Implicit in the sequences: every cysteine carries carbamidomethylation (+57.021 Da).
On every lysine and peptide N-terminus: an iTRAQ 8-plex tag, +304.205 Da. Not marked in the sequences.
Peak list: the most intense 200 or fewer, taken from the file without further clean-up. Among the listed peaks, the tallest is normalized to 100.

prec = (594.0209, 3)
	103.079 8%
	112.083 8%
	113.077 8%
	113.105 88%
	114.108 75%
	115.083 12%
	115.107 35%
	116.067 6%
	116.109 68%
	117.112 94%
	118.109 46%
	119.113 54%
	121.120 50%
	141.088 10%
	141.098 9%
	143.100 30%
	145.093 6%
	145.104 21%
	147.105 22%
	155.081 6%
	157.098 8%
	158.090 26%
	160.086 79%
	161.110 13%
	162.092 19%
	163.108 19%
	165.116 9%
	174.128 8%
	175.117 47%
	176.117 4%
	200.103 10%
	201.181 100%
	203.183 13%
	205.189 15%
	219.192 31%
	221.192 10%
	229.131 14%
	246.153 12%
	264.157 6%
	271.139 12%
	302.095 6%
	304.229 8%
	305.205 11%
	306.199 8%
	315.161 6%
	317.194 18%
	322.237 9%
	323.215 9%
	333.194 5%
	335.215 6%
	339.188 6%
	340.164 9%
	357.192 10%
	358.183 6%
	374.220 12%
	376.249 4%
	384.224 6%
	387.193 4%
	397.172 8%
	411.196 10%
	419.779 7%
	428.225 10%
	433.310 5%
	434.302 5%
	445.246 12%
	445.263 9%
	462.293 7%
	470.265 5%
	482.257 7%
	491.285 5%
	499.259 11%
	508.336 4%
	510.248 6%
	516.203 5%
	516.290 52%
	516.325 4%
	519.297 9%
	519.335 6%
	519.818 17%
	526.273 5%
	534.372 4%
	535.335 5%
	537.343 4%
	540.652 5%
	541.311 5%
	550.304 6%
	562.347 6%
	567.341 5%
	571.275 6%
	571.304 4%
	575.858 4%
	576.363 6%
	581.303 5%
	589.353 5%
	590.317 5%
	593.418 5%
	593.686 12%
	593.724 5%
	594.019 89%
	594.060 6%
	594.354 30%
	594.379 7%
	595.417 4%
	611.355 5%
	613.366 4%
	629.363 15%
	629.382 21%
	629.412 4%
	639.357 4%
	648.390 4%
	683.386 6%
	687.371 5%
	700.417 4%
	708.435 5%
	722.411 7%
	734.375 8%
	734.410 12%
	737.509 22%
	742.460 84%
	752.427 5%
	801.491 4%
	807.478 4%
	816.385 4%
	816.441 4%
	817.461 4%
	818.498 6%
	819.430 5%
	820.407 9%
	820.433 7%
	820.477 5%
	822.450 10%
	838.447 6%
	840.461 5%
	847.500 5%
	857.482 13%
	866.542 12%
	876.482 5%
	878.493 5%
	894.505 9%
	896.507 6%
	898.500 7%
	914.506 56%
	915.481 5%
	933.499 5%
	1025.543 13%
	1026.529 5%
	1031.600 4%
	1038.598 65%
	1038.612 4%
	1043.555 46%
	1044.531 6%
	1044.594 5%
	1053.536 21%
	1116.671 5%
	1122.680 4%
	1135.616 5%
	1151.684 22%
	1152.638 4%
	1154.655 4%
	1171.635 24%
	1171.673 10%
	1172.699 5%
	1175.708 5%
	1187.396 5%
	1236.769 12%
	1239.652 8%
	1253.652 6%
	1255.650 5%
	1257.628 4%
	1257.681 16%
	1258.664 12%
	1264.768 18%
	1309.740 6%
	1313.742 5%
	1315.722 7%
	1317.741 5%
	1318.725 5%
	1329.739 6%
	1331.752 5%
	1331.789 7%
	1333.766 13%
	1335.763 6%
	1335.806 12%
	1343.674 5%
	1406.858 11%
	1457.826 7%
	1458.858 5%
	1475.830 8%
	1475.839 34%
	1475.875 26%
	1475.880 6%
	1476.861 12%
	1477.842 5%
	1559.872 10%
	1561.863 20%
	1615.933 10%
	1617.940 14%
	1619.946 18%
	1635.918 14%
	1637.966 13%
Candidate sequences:
#1 KEGDLLAAQAR, very high
Modified residues: only the fixed ones | Chemical formula: C63[13C]14H134N22[15N]2O23 | Monoisotopic mass: 1779.0464 Da | Precursor error: -3.1 ppm | Intensity explained: 47% | Source protein: Prelamin-A/C (Lmna, P48678) | Position in protein: 123-133 | Protein's organism: Mus musculus | Residues whose order the peaks leave open: none
Fragment annotation: 175.117 is y1; 246.153 is y2; 374.220 is y3; 445.246 is y4; 516.290 is y5; 629.382 is y6; 742.460 is y7; 857.482 is y8; 914.506 is y9; 1043.555 is y10; 737.509 is b1; 866.542 is b2; 462.293 is b3^2+; 1038.598 is b4; 1151.684 is b5; 1264.768 is b6; 1335.806 is b7; 1406.858 is b8; 158.090 is y1-NH3; 229.131 is y2-NH3; 357.192 is y3-NH3; 428.225 is y4-NH3; 499.259 is y5-NH3; 840.461 is y8-NH3; 896.507 is y9-H2O; 1025.543 is y10-H2O; 1026.529 is y10-NH3; 567.341 is b5-H2O^2+; 1236.769 is a6; 594.019 is precursor^3+; 271.139 is internal AAQ; 302.095 is internal EGD; 384.224 is internal LAAQ; 113.105 is tag reporter; 114.108 is tag reporter; 115.107 is tag reporter; 116.109 is tag reporter; 117.112 is tag reporter; 118.109 is tag reporter; 119.113 is tag reporter; 121.120 is tag reporter; 594.354 is precursor^3+ iso1

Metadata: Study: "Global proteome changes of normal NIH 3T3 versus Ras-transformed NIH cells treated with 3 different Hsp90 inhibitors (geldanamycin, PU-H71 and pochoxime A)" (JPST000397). Taxonomy: Mus musculus. Cell pellets after 24 h inhibitor or DMSO treatment; tryptic digestion, iTRAQ 8-plex labelling, peptide fractionation, LC-MS/MS on TripleTOF 5600, quantification with ProteinPilot. Sample details: material: cultured fibroblast cells; time: 24 h treatment; medium: DMEM with 10% fetal bovine serum; mixed in run: normal NIH-3T3 and Ras-transformed NIH-3T3 cells treated with vehicle (DMSO), geldanamycin, PU-H71 or pochoxime A. Cleavage enzyme: trypsin. Note that the instrument was TripleTOF 5600.